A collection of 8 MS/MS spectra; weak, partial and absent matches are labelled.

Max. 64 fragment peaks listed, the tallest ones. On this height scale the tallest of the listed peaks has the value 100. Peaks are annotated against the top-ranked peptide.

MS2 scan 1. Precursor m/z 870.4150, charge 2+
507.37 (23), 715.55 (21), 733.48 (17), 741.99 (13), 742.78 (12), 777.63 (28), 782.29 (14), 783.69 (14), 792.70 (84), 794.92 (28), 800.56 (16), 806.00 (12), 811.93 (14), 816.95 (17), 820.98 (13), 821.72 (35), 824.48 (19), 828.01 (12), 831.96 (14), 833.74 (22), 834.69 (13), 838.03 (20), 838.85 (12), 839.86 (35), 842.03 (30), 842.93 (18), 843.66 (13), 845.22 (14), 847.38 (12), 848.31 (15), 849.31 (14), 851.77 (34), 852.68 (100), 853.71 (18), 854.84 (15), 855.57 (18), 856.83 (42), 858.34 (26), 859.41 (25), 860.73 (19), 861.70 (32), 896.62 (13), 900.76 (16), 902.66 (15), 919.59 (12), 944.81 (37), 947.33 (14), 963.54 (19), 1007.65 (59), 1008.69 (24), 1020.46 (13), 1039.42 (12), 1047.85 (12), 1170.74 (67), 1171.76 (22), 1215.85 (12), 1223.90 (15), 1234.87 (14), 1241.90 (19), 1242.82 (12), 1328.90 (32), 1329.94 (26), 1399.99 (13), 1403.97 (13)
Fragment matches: y(5) (507.37), b(8)-H2O (715.55), b(8) (733.48), y(15)++ (792.70), y(8) (821.72), prec-H2O++ (861.70), b(9) (919.59), y(9) (1007.65), y(9) M+1 (1008.69), y(10) (1170.74), y(10) M+1 (1171.76), y(12) (1328.90), y(12) M+1 (1329.94)
Rank 1: VGPSASAYWNTVSTN[+0.9840]GK
Conf.: 90%
Modified residues: deamidation on N15; Bond coverage: 6 of 16; Order taken from the database: V1-G2, P3-A5, S6-A7, N10-V12, S13-K17

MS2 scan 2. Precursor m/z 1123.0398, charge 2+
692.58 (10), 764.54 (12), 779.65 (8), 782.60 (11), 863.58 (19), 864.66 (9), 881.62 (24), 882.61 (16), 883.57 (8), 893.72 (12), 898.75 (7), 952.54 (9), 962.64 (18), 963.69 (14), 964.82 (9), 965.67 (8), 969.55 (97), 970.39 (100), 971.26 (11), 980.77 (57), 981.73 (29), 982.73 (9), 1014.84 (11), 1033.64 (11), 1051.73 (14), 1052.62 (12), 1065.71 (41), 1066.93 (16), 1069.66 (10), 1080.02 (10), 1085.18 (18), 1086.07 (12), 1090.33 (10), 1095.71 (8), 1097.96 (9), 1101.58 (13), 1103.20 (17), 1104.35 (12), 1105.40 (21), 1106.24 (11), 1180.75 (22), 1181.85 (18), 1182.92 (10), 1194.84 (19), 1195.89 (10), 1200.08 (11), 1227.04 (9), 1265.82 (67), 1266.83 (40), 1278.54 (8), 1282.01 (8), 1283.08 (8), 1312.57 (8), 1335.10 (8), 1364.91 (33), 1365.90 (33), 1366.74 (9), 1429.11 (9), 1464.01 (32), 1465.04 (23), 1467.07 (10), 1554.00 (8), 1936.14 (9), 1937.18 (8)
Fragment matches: y(6) (692.58), b(7)-H2O (764.54), y(7) (779.65), b(7) (782.60), b(8)-H2O (863.58), b(8)-H2O M+1 (864.66), b(8) (881.62), b(8) M+1 (882.61), y(8) (893.72), b(9)-H2O (962.64), b(9)-H2O M+1 (963.69), b(9) (980.77), b(9) M+1 (981.73), b(10)-H2O (1033.64), b(10) (1051.73), y(10) (1065.71), b(11) (1180.75), b(11) M+1 (1181.85), y(11) (1194.84), y(11) M+1 (1195.89), y(12) (1265.82), y(12) M+1 (1266.83), y(13) (1364.91), y(13) M+1 (1365.90), y(14) (1464.01), y(14) M+1 (1465.04), b(15) (1554.00), b(19) (1936.14), b(19) M+1 (1937.18)
Rank 1: GAM[+15.9949]EYTIVVAETANSPATLQY
Conf.: 99%
Modified residues: oxidation on M3; Bond coverage: 9 of 20; Organism: Selaginella moellendorffii; Order taken from the database: G1-I7, T12-A13, P16-L19, Q20-Y21

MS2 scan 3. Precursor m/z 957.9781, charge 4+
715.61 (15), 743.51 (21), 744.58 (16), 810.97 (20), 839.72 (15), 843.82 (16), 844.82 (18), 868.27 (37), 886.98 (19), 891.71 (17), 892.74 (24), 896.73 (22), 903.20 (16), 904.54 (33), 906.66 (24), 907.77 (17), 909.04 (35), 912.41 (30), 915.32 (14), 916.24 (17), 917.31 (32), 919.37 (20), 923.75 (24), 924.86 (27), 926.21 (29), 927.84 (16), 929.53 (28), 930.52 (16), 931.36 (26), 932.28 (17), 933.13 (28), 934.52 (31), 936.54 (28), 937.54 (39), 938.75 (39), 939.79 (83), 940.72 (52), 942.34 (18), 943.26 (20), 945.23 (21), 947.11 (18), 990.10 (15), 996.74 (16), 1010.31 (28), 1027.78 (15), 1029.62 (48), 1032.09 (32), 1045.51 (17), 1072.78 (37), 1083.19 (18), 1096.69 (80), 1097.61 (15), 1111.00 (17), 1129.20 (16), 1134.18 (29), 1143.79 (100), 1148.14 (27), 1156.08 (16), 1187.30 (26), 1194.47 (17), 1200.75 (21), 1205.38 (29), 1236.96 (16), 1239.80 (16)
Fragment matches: -
Rank 1: unidentified

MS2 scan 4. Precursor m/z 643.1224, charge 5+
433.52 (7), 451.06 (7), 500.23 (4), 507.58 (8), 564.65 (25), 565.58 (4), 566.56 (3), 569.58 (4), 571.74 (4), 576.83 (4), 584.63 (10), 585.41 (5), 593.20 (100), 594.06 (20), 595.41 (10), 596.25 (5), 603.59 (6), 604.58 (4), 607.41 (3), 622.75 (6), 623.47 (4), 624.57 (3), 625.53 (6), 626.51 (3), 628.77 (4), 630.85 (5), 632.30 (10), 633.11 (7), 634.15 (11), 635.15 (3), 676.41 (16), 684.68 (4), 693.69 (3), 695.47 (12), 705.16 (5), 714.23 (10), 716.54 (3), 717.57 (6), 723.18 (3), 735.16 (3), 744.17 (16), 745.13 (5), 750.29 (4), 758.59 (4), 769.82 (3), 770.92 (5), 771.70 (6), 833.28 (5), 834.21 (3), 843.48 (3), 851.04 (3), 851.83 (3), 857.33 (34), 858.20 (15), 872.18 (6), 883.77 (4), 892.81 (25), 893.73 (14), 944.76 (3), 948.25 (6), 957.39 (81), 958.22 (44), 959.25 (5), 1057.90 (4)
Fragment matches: y(10)++ (564.65), b(9)++ or y(11)++ (593.20), b(15)+++ (595.41), y(13)++ (714.23), b(12)++ (744.17), y(23)+++ or b(14)++ (857.33), b(15)++ (892.81), b(16)++ (957.39)
Rank 1: NEHFIPYFHEATPEAELGNLNIGSRPTR with an M+2 precursor
Conf.: 25%
Next best: N[+0.9840]EHFIPYFHEATPEAELGNLNIGSRPTR with an M+1 precursor [15%]

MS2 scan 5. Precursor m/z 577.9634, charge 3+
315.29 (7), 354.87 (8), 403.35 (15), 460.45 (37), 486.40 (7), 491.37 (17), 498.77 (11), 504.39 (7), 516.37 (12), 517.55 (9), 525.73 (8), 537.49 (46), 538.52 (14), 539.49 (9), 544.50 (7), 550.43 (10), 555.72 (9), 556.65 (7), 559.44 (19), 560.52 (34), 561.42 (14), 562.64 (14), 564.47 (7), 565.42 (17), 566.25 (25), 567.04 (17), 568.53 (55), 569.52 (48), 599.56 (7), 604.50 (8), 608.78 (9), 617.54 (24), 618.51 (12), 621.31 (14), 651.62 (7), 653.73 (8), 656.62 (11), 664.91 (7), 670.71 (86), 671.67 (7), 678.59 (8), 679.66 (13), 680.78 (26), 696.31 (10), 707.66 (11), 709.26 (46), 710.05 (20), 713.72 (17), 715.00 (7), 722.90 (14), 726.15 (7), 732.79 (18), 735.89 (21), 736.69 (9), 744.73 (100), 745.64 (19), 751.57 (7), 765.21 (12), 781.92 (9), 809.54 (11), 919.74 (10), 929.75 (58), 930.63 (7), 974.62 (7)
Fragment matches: -
Rank 1: no reliable match

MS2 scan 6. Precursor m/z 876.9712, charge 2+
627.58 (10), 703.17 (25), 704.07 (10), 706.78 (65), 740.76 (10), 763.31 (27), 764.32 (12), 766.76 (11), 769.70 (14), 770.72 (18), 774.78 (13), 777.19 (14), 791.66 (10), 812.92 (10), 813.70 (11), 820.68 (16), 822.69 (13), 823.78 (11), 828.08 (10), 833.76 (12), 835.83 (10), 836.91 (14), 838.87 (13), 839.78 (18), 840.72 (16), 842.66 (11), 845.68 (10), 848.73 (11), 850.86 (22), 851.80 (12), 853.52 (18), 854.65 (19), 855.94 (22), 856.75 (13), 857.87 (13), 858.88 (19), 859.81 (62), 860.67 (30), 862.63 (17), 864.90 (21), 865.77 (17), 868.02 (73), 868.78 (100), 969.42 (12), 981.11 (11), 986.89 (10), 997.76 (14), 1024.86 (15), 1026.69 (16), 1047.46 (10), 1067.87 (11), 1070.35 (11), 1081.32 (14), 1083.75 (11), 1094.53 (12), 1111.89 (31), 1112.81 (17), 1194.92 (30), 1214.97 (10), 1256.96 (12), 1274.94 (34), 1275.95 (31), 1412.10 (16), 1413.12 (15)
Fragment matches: y(12)++ (706.78), y(13)++ (763.31), y(7) (769.70), b(7)-H2O (853.52), b(7)-NH3 (854.65), prec-H2O++ (868.02), y(9) (997.76), b(9) (1083.75), y(10) (1111.89), y(10) M+1 (1112.81), y(11) (1274.94), y(11) M+1 (1275.95), y(12) (1412.10), y(12) M+1 (1413.12)
Rank 1: EVLHYNDLVEVLGPR
Conf.: 70%

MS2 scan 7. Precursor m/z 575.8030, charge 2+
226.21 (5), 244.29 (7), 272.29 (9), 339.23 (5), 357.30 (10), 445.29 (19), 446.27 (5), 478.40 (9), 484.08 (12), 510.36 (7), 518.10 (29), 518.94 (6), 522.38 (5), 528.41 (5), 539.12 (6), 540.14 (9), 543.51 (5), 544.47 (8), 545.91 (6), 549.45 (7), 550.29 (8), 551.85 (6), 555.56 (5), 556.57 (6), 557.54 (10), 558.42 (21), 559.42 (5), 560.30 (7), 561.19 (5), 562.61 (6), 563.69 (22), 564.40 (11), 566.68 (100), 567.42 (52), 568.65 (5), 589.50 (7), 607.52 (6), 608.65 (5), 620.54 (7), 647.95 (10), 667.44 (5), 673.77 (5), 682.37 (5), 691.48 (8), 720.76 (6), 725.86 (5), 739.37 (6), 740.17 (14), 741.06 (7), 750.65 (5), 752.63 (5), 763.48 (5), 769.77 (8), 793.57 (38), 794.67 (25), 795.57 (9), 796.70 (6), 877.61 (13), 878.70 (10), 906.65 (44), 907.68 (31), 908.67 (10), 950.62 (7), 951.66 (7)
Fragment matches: b(4)++ (272.29), b(3) (357.30), y(4) (478.40), y(8)++ (518.10), b(4) (543.51), prec-H2O++ (566.68), y(5)-H2O (589.50), y(5) (607.52), y(6) (793.57), y(6) M+1 (794.67), y(7) (906.65), y(7) M+1 (907.68)
Rank 1: DKLWEFSPK with an M+1 precursor
Conf.: 98%
Modified residues: none; Bond coverage: 5 of 8; Order taken from the database: F6-K9

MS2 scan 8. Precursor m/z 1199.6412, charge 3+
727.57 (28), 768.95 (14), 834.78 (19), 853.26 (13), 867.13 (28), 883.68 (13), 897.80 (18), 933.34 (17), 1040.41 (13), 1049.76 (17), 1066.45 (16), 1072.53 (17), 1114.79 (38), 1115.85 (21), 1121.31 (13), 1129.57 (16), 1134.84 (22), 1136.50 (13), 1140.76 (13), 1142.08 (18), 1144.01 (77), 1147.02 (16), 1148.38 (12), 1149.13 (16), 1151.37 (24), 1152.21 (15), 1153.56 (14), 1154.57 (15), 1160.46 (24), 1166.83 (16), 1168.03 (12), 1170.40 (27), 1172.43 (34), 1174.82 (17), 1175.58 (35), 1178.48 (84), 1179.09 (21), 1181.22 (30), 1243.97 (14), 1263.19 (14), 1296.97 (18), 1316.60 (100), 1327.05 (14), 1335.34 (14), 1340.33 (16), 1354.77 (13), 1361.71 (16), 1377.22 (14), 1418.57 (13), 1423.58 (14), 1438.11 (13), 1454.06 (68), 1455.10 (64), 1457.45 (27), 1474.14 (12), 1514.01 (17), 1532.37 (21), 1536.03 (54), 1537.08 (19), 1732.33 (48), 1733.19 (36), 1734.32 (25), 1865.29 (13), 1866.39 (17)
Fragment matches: -
Rank 1: unassigned

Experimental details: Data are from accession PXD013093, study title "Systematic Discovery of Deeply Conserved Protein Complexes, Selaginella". Derived from Selaginella moellendorffii. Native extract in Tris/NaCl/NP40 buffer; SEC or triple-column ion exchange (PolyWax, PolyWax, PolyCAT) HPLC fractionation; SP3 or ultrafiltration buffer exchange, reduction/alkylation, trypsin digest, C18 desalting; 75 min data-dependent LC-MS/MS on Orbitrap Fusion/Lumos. Digestion protease: trypsin. For these measurements the instrument was Orbitrap Fusion Lumos. The fragment scans are low resolution (about ±0.5 m/z).